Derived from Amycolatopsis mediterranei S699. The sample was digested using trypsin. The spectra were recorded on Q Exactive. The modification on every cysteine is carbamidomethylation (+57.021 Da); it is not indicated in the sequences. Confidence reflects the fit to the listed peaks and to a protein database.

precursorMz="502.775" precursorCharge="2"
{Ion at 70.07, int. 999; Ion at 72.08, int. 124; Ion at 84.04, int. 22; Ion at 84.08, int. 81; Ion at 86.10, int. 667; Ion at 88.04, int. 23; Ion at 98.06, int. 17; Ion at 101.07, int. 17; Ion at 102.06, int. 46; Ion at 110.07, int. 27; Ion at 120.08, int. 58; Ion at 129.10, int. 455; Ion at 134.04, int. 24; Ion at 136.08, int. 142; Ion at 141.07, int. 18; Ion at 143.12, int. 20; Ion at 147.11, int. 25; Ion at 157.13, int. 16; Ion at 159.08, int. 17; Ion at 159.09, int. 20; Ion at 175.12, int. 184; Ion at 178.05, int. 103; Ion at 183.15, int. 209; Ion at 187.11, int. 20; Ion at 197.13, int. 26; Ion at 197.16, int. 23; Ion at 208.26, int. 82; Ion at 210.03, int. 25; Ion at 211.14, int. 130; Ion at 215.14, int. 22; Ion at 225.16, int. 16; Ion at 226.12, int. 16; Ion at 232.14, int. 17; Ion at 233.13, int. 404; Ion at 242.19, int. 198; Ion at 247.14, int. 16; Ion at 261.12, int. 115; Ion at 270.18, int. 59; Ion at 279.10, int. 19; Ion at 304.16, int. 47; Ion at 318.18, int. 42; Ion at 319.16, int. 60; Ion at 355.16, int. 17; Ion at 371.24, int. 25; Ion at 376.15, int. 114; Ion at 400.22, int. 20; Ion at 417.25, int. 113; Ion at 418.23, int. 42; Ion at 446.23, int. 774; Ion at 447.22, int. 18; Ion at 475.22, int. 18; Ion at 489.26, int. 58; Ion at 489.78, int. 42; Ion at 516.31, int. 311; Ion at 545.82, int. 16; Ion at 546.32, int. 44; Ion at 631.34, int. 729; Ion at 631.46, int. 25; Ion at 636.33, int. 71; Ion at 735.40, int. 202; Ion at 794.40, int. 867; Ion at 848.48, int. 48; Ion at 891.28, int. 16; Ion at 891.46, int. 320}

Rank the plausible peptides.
{"LPYDVLER": 0.99}

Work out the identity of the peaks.
mz,ion
70.07,imm(P)
72.08,imm(V)
84.04,imm(E-H2O)
86.10,imm(L/I)
88.04,imm(D)
102.06,imm(E)
136.08,imm(Y)
175.12,y1
183.15,a2
211.14,b2
233.13,internal-PY-CO
261.12,internal-PY
279.10,internal-YD
304.16,y2
376.15,internal-PYD
400.22,y3-NH3
417.25,y3
446.23,y7 2+
475.22,internal-PYDV
516.31,y4
631.34,y5
794.40,y6
891.46,y7

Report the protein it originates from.
GMP synthase [glutamine-hydrolyzing] (guaA, A0A9R0NRH7), residues 481 to 488.

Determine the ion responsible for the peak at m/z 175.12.
Peak at m/z 175.12, assigned y1: the last residue (R), charge 1+.